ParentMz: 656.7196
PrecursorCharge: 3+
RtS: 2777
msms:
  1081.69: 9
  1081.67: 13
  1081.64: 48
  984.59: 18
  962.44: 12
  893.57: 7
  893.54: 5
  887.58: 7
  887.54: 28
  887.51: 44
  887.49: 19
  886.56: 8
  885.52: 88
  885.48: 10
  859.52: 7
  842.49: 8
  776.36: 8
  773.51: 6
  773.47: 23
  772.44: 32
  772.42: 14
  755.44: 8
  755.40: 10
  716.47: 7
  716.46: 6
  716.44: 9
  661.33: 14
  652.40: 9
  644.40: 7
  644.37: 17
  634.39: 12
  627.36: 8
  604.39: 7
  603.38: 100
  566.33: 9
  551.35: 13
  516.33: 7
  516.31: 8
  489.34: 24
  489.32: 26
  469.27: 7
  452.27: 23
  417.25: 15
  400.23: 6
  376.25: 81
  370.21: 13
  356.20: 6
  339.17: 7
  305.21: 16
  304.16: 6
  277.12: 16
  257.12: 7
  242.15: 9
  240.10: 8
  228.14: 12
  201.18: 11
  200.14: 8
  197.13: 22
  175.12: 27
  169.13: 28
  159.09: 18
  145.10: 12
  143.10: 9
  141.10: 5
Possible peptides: {"(itraq8)-AINLGNPVLQQVLER": "99%"}
Modified residues: an iTRAQ 8-plex tag on the N-terminus
Calculated mass: 1967.1471 Da
Cleavages seen: 14 of 14
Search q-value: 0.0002
Protein's organism: Felis catus
Observed mass: 1967.137 Da
Stretches of unproven order: none
Fragment annotation: y1 at 175.12; y2 at 304.16; y3 at 417.25; y4 at 516.31; y5 at 644.37; y6 at 772.44; y7 at 885.52; y9 at 1081.64; b1 at 376.25; b2 at 489.34; b3 at 603.38; b4 at 716.46; b5 at 773.47; b6 at 887.51; b7 at 984.59; y3-NH3 at 400.23; y5-NH3 at 627.36; y6-NH3 at 755.40; int PV-CO at 169.13; int PV at 197.13; int QQ at 257.12; int QQV at 356.20; int VLQQ at 469.27; tag ion at 305.21

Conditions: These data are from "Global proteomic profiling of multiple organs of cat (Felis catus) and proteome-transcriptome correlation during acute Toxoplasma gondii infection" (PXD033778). Material from Felis catus was analysed. Sample details: time: 7 days post-infection. The peptides result from digestion with trypsin. Acquisition instrument: TripleTOF 5600.